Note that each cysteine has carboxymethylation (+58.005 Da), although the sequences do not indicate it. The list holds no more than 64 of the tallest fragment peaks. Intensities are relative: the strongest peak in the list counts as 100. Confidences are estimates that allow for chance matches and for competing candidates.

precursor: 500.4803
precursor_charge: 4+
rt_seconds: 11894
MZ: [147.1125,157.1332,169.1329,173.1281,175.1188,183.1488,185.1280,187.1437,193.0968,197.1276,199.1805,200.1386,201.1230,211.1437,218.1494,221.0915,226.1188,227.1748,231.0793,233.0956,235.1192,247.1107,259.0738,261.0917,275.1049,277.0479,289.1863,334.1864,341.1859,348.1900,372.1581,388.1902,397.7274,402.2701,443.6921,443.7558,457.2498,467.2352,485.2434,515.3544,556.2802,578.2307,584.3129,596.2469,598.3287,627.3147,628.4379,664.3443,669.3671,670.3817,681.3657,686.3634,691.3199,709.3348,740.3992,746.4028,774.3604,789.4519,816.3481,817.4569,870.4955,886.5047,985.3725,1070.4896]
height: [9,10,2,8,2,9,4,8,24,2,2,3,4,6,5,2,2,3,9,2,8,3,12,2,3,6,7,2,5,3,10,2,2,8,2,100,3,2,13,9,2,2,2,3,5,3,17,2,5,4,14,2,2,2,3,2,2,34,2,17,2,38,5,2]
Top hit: GYPHLCSICDLPVHSNK
P(correct): 99%
Modifications: only the fixed ones | Molecular formula: C86H131N23O28S2 | Calculated mass: 1997.8975 Da | Matched intensity: 16% | Backbone bonds with an ion: 8 of 16 | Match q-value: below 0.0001 | Observed mass: 1997.892 Da | Stretches of unproven order: G1-Y2, P3-I8, C9-D10, S15-N16
Peak annotations:
| m/z | ion |
|---|---|
| 193.10 | a2 |
| 681.37 | y6 |
| 485.24 | y4 |
| 147.11 | y1 |
| 341.19 | y6^2 |
| 348.19 | y3 |
| 584.31 | y5 |
| 221.09 | b2 |
| 1070.49 | y9 |
| 397.73 | y7^2 |
| 467.24 | y4-H2O |
| 664.34 | y6-NH3 |
Likely also present: IPCLIIAAK (2+), giving b2 211.14, y2 218.15, y3 289.19, b3 372.16, y4 402.27, y5 515.35, b5 598.33, y6 628.44, y7 789.45, y8 886.50

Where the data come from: Species listed for the study: Callithrix jacchus and Mus musculus. Experimental condition: health: normal; time: adult; extract: postsynaptic density fraction. Proteolysis: trypsin. How were the spectra acquired? On Q Exactive HF-X, using HCD.